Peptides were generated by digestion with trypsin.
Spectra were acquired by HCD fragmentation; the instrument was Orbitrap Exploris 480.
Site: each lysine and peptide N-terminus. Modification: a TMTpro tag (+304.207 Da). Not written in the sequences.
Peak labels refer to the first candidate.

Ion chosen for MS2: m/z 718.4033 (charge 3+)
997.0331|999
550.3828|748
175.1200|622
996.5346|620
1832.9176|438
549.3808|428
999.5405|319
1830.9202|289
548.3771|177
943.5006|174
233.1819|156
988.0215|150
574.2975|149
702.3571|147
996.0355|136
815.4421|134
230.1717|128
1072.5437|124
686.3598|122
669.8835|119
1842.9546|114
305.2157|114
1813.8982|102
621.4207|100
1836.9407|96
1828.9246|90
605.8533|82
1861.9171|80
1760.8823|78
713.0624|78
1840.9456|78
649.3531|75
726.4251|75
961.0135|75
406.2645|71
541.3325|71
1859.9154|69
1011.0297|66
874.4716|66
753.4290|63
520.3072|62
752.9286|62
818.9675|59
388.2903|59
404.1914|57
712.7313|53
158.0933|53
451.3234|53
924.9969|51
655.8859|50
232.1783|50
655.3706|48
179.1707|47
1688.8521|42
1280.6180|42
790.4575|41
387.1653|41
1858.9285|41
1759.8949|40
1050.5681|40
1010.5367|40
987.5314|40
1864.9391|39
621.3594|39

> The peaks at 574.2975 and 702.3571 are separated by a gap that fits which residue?
The gap amounts to 128.0596; the matching residue is glutamine (Q) at residue mass 128.0586.

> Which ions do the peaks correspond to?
{"y1 +R": 175.1200, "y3 +ND": 404.1914, "y5 +GL": 574.2975, "y6 +Q": 702.3571, "y7 +L": 815.4421, "y8 +Q": 943.5006, "y9 +E": 1072.5437, "y10++ +K": 752.9286, "y12++ +NE": 874.4716, "b1 +T": 406.2645, "b2 +N": 520.3072, "b3 +E": 649.3531, "b4++ +K": 541.3325, "b5++ +E": 605.8533, "b6++ +Q": 669.8835, "b7++ +L": 726.4251, "b8++ +Q": 790.4575, "b9++ +G": 818.9675, "y1-NH3": 158.0933, "y3-NH3": 387.1653, "a3": 621.3594, "precursor-NH3+++": 712.7313, "intact tag": 305.2157, "precursor-NH3+++ iso1": 713.0624, "y10++ iso1": 753.4290}

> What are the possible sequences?
TNEKEQLQGLNDR, probability 0.99

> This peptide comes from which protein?
Alpha-internexin (Ina, P46660), residues 92 to 104.

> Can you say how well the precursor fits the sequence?
The calculated value is m/z 718.3984, and the resulting error is +6.8 ppm.

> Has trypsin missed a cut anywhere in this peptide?
Yes, 1; the enzyme did not cut after K4.